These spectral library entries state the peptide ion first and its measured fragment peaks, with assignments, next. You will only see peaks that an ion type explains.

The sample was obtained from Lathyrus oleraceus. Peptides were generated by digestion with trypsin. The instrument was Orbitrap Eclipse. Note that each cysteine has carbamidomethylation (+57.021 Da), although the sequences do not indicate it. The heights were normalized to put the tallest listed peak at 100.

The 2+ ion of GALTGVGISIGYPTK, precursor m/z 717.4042
<peaks>
    129.102 12 = y1-H2O+
    130.085 6 = y1-NH3+
    136.075 14 = Y immonium
    147.112 10 = y1+
    173.128 24 = int(IS-CO)
    187.144 5 = int(LT-CO)
    197.128 8 = int(LT-H2O)
    199.107 5 = int(PT)
    201.123 7 = int(IS)
    215.138 11 = int(LT)
    242.149 10 = b3+
    248.160 6 = y2+
    258.144 6 = int(TGV)
    325.187 5 = b4-H2O+
    327.203 8 = y3-H2O+
    343.197 14 = b4+
    345.213 69 = y3+
    382.208 8 = b5-H2O+
    400.219 6 = b5+
    471.291 8 = a6+
    481.278 11 = b6-H2O+
    499.286 7 = b6+
    508.276 15 = y4+
    538.297 10 = b7-H2O+
    556.308 4 = b7+
    565.298 28 = y5+
    651.379 4 = b8-H2O+
    678.381 14 = y6+
    708.397 4 = precursor-H2O++
    765.412 42 = y7+
    878.495 15 = y8+
    935.517 100 = y9+
    1034.585 21 = y10+
    1091.607 52 = y11+
    1192.652 29 = y12+
</peaks>
Confidence: secure

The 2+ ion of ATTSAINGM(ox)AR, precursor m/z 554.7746
<peaks>
    86.095 9 = L/I immonium
    145.096 25 = a2+
    155.081 12 = b2-H2O+
    161.091 10 = int(TS-CO)
    171.075 16 = int(TS-H2O)
    173.091 17 = b2+
    175.118 12 = y1+
    189.086 8 = int(TS)
    242.113 29 = int(TSA-H2O)
    246.155 6 = y2+
    256.128 25 = b3-H2O+
    260.123 6 = int(TSA)
    276.100 6 = int(GM(ox)A)
    343.160 17 = b4-H2O+
    361.169 4 = b4+
    386.212 13 = y4-CH4SO+
    414.198 16 = b5-H2O+
    432.209 8 = b5+
    450.213 32 = y4+
    459.726 16 = y9-H2O++
    500.258 46 = y5-CH4SO+
    545.770 6 = precursor-H2O++
    547.231 5 = y5-NH3+
    564.256 100 = y5+
    613.342 56 = y6-CH4SO+
    660.313 4 = y6-NH3+
    677.340 90 = y6+
    684.380 36 = y7-CH4SO+
    748.378 53 = y7+
    771.412 39 = y8-CH4SO+
    817.403 6 = y8-H2O+
    835.410 61 = y8+
    872.460 30 = y9-CH4SO+
    936.459 30 = y9+
</peaks>
Confidence: secure

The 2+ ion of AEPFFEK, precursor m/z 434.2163
<peaks>
    84.044 22 = E-H2O immonium
    84.081 15 = K-NH3 immonium
    102.055 37 = E immonium
    120.081 21 = F immonium
    129.102 18 = y1-H2O+
    130.086 12 = y1-NH3+
    147.113 21 = y1+
    173.092 100 = a2+
    201.087 31 = b2+
    217.134 40 = int(PF-CO)
    245.129 43 = int(PF)
    249.123 6 = int(FE-CO)
    258.145 15 = y2-H2O+
    267.150 8 = int(FF-CO)
    276.156 17 = y2+
    277.118 8 = int(FE)
    295.142 6 = int(FF)
    334.177 47 = y5++
    392.197 25 = int(PFF)
    405.213 1 = y3-H2O+
    423.224 51 = y3+
    424.187 5 = int(FFE)
    521.240 19 = int(EPFF)
    570.292 42 = y4+
    649.335 3 = y5-H2O+
    667.345 76 = y5+
    778.378 2 = y6-H2O+
</peaks>
Confidence: secure